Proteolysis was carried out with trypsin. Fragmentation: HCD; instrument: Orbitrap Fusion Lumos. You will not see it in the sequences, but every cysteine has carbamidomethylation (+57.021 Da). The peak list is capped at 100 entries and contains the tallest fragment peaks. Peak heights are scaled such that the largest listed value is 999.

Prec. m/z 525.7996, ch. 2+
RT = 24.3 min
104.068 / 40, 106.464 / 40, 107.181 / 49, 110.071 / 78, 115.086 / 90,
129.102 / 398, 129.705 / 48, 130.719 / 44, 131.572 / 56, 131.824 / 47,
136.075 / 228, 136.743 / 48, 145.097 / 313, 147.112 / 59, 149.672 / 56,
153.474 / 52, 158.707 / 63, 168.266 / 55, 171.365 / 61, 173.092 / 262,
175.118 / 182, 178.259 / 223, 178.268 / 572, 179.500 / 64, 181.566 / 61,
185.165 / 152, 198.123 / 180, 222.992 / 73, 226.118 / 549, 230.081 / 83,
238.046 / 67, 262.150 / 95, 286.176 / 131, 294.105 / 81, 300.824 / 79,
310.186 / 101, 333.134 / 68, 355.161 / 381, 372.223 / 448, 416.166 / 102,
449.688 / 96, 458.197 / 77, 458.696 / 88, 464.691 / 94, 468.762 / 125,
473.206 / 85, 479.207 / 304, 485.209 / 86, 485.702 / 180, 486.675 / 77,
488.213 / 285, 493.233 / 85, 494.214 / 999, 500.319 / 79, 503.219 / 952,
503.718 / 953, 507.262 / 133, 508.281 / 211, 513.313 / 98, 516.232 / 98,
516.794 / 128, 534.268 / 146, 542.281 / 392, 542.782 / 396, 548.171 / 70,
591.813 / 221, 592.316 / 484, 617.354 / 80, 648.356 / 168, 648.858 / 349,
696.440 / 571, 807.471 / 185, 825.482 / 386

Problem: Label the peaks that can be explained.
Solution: y6 = 696.440; b2 = 226.118; y3 = 372.223; y1-H2O = 129.102; y7 = 825.482; b3 = 355.161; y7-H2O = 807.471; a2 = 198.123; parent-H2O++ = 516.794; y8-NH3++ = 468.762; y4 = 500.319; y1 = 147.112

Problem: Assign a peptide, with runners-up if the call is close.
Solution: PQEPVKPQK
Match probability: 95%
Also possible: none

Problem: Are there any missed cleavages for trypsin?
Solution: None were missed.

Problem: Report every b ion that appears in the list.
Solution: b2 and b3.

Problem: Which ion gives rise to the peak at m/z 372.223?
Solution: The annotation at m/z 372.223 is y3, which stands for the last 3 residues (PQK), charge 1+.